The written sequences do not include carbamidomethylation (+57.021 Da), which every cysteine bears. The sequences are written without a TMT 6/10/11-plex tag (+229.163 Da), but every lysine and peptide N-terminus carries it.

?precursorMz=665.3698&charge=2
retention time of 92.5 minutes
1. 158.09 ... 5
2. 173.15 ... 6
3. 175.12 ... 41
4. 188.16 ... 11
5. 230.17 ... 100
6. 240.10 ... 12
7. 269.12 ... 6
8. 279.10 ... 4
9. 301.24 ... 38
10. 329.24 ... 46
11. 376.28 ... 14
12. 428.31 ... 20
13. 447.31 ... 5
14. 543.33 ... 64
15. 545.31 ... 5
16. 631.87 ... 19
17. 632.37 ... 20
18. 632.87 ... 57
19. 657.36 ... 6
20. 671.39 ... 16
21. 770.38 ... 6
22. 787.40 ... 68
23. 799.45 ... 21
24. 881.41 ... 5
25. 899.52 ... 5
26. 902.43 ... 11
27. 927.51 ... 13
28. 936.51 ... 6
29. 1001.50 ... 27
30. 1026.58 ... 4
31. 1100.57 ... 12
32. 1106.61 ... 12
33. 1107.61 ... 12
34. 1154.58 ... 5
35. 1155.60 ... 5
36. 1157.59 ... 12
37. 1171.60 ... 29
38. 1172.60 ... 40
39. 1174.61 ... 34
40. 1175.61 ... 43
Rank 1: VVDQQQVER
Certainty: secure, 99%
Precursor mass error: -0.1 ppm; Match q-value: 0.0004; Protein match: Transcriptional regulator ATRX (ATRX, P46100); Position in protein: 2189-2197; Protein's organism: Homo sapiens; Measured neutral mass: 1328.725 Da
Peak assignments:
1. 158.09 ... 5 <y1-NH3+>
2. 173.15 ... 6 <unknown>
3. 175.12 ... 41 <y1+>
4. 188.16 ... 11 <unknown>
5. 230.17 ... 100 <cleaved tag>
6. 240.10 ... 12 <unknown>
7. 269.12 ... 6 <unknown>
8. 279.10 ... 4 <unknown>
9. 301.24 ... 38 <a1+>
10. 329.24 ... 46 <b1+>
11. 376.28 ... 14 <unknown>
12. 428.31 ... 20 <b2+>
13. 447.31 ... 5 <unknown>
14. 543.33 ... 64 <b3+>
15. 545.31 ... 5 <unknown>
16. 631.87 ... 19 <unknown>
17. 632.37 ... 20 <unknown>
18. 632.87 ... 57 <unknown>
19. 657.36 ... 6 <unknown>
20. 671.39 ... 16 <b4+>
21. 770.38 ... 6 <y6-NH3+>
22. 787.40 ... 68 <y6+>
23. 799.45 ... 21 <b5+>
24. 881.41 ... 5 <unknown>
25. 899.52 ... 5 <a6+>
26. 902.43 ... 11 <y7+>
27. 927.51 ... 13 <b6+>
28. 936.51 ... 6 <unknown>
29. 1001.50 ... 27 <y8+>
30. 1026.58 ... 4 <b7+>
31. 1100.57 ... 12 <unknown>
32. 1106.61 ... 12 <unknown>
33. 1107.61 ... 12 <unknown>
34. 1154.58 ... 5 <unknown>
35. 1155.60 ... 5 <unknown>
36. 1157.59 ... 12 <unknown>
37. 1171.60 ... 29 <unknown>
38. 1172.60 ... 40 <unknown>
39. 1174.61 ... 34 <unknown>
40. 1175.61 ... 43 <unknown>

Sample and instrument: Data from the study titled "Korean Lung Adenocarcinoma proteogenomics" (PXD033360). Derived from Homo sapiens. Sample details: material: lung tissue; clinical group: never-smoker lung adenocarcinoma without EGFR or ALK alteration; extract: tryptic peptides, high-pH reversed-phase fraction, global proteome; fraction: 20. Proteolytic enzyme: trypsin. Fragmentation was carried out by HCD, with Q Exactive as the instrument.